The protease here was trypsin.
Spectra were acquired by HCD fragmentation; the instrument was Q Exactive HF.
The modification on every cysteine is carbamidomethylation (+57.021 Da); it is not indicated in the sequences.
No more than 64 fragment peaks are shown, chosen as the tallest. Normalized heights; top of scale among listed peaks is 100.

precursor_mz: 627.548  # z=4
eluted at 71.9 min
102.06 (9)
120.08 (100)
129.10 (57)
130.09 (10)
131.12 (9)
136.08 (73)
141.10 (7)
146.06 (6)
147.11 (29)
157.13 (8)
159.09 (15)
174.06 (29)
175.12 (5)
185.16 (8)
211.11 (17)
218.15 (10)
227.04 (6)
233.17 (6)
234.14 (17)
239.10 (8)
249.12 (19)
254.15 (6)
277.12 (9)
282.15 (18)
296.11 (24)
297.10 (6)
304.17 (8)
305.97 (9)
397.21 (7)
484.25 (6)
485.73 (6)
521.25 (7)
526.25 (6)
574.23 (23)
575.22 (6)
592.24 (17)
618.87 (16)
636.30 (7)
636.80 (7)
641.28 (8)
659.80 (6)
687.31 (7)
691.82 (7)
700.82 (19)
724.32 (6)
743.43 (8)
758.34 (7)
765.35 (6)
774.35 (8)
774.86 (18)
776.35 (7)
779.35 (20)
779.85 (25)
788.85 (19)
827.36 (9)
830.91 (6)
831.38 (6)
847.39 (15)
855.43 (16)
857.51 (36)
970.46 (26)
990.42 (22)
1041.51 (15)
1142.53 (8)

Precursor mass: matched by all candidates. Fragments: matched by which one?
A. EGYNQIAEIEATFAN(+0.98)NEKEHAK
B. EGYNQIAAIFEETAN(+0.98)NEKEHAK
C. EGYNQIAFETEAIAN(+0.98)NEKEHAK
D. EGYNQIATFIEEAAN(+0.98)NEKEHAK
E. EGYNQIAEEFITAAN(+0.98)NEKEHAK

B = EGYNQIAAIFEETAN(+0.98)NEKEHAK.

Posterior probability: 0.95
Interpreted peaks: a1 102.06 | immonium F 120.08 | y1-H2O 129.10 | y1-NH3 130.09 | immonium Y 136.08 | y1 147.11 | y2 218.15 | int. FE-CO 249.12 | int. FE 277.12 | y4 484.25 | y8++ 485.73 | y9++ 521.25 | b5-H2O 574.23 | b5 592.24 | y11++ 636.30 | y11++ isotope 636.80 | b6-H2O 687.31 | y12-H2O++ 691.82 | y12++ 700.82 | b7-H2O 758.34 | y13-H2O++ 765.35 | y13++ 774.35 | b7 776.35 | y14++ 830.91 | b8 847.39 | y7 855.43 | y8 970.46 | y9 1041.51 | y10 1142.53